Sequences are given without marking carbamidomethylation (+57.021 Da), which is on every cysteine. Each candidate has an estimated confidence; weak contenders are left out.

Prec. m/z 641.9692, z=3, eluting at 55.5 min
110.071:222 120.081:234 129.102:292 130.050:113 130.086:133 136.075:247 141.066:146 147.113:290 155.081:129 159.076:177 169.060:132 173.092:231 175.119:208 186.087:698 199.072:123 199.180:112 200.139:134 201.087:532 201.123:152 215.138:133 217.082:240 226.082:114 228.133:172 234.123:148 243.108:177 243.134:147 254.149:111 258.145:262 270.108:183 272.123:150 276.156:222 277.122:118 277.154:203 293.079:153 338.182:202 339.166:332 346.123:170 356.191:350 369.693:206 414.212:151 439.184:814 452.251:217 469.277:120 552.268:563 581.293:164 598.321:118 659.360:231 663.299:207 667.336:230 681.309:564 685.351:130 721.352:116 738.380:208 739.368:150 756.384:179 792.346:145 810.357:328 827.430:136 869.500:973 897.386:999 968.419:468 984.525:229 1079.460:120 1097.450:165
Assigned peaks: {"y1-H2O": 129.10, "y1-NH3": 130.09, "internal SA-H2O": 141.07, "y1": 147.11, "internal SA": 159.08, "internal AE-CO": 173.09, "internal ES-H2O": 199.07, "internal NL-CO": 200.14, "internal AE": 201.09, "internal IE-CO": 215.14, "internal ES": 217.08, "b2-NH3": 226.08, "internal NL": 228.13, "b2": 243.11, "internal IE": 243.13, "y2-H2O": 258.15, "internal AAE": 272.12, "y2": 276.16, "internal LM(diox)": 277.12, "internal M(diox)E": 293.08, "b3-H2O": 338.18, "b3-NH3": 339.17, "internal SEE": 346.12, "b3": 356.19, "y3": 439.18, "b4-NH3": 452.25, "b4": 469.28, "y4": 552.27, "b5-NH3": 581.29, "b5": 598.32, "y5-H2O": 663.30, "b6-H2O": 667.34, "y5": 681.31, "b6": 685.35, "b7-H2O": 738.38, "b7-NH3": 739.37, "b7": 756.38, "y6-H2O": 792.35, "y6": 810.36, "b8": 827.43, "y7": 897.39, "y8": 968.42, "y9-H2O": 1079.46, "y9": 1097.45}
Hits:
  QNLIESAAEASEELM(diox)EK	90%
Modified residues: dioxidation on M15; Monoisotopic mass: 1922.8779 Da; Explained intensity: 70%; Bonds covered: 15 of 16; Observed mass: 1922.886 Da; Order taken from the database: Q1-N2

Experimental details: Digested with trypsin. Mass spectrometer Q Exactive, fragmentation HCD.